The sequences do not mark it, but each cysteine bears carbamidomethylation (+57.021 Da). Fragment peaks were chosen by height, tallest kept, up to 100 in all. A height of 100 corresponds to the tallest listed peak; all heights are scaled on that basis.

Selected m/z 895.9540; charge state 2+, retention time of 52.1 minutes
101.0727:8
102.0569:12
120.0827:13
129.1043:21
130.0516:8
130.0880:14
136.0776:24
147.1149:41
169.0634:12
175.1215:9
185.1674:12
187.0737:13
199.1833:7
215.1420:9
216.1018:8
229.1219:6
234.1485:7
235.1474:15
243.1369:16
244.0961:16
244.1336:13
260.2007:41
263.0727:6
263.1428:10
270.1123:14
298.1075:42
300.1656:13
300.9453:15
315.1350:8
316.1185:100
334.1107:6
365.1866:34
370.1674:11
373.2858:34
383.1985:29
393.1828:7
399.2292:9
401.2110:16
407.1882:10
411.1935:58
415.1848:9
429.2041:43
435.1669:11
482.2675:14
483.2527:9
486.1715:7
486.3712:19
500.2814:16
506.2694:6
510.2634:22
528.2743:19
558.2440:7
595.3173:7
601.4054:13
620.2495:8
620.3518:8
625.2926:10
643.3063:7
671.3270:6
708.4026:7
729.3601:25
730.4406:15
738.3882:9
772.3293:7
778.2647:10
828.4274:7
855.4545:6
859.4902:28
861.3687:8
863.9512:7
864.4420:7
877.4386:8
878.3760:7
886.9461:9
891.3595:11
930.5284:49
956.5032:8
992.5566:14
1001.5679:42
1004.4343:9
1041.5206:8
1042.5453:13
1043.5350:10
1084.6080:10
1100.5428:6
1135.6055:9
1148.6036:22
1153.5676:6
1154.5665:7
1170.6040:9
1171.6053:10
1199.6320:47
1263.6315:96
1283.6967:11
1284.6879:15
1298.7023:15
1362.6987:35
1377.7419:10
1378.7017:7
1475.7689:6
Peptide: EGELVDM[+15.9949]AAEEDIIIK [confident]
Modified residues: oxidation on M7
Chemical formula: C76H127N17O30S
Mass error: +15.6 ppm
Bond coverage: 14 of 15
Taxon: Brochothrix thermosphacta
Residues the ladder does not order: E1-G2
Assignments: [(102.0569, "a1"), (129.1043, "y1-H2O"), (130.0880, "y1-NH3"), (147.1149, "y1"), (169.0634, "b2-H2O"), (187.0737, "b2"), (215.1420, "int EL-CO"), (229.1219, "int DI"), (243.1369, "int EL"), (260.2007, "y2"), (263.0727, "int DM[+15.9949]"), (298.1075, "b3-H2O"), (316.1185, "b3"), (334.1107, "int DM[+15.9949]A"), (373.2858, "y3"), (399.2292, "int GELV"), (401.2110, "a4"), (411.1935, "b4-H2O"), (429.2041, "b4"), (486.3712, "y4"), (500.2814, "a5"), (510.2634, "b5-H2O"), (528.2743, "b5"), (601.4054, "y5"), (625.2926, "b6-H2O"), (643.3063, "b6"), (730.4406, "y6"), (772.3293, "b7-H2O"), (859.4902, "y7"), (863.9512, "precursor-CH4SO++"), (886.9461, "precursor-H2O++"), (930.5284, "y8"), (1001.5679, "y9"), (1084.6080, "y10-CH4SO"), (1148.6036, "y10"), (1199.6320, "y11-CH4SO"), (1263.6315, "y11"), (1298.7023, "y12-CH4SO"), (1362.6987, "y12")]

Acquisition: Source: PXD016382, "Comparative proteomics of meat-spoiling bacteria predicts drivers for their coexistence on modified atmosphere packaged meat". Conditions of this sample: material: bacterial cells; medium: meat simulation medium; time: exponential growth phase. The digest was prepared with trypsin. Setup: Q Exactive HF-X, HCD.